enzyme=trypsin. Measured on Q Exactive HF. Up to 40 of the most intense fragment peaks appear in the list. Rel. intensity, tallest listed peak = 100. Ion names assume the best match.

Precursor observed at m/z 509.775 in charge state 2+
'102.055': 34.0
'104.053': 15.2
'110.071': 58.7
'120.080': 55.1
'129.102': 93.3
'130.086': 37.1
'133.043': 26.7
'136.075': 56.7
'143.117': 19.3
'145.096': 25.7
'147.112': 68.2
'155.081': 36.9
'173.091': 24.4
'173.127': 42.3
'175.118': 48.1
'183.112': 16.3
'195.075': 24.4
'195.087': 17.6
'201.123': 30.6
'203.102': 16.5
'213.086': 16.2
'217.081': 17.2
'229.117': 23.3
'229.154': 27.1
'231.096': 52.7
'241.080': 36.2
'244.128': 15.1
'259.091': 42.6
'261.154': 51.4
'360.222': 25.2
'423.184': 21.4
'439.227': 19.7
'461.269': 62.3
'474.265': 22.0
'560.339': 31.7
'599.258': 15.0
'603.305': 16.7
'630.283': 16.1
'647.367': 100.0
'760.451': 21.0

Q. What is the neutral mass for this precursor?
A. 1017.535 Da, calculated as (m/z − 1.00728) × 2.

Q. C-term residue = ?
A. Lysine, K.

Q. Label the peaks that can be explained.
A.
y6: 647.367
y1-H2O: 129.102
y1: 147.112
y4: 461.269
a2: 231.096
y2: 261.154
b2: 259.091
int IS-CO: 173.127
y1-NH3: 130.086
b2-H2O: 241.080
a1: 102.055
y5: 560.339
int IS: 201.123
y3: 360.222
y7: 760.451
int IS-H2O: 183.112
y2-NH3: 244.128

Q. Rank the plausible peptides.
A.
- EEISVTVNK: 99%

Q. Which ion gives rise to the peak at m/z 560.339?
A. Identity of m/z 560.339: y5 - the last 5 residues (VTVNK), charge 1+.

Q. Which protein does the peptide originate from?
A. Serine hydroxymethyltransferase (LOC116294984, A0A6P8HQA2, Actinia tenebrosa), residues 370 to 378.

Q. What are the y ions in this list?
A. y1, y2, y3, y4, y5, y6 and y7.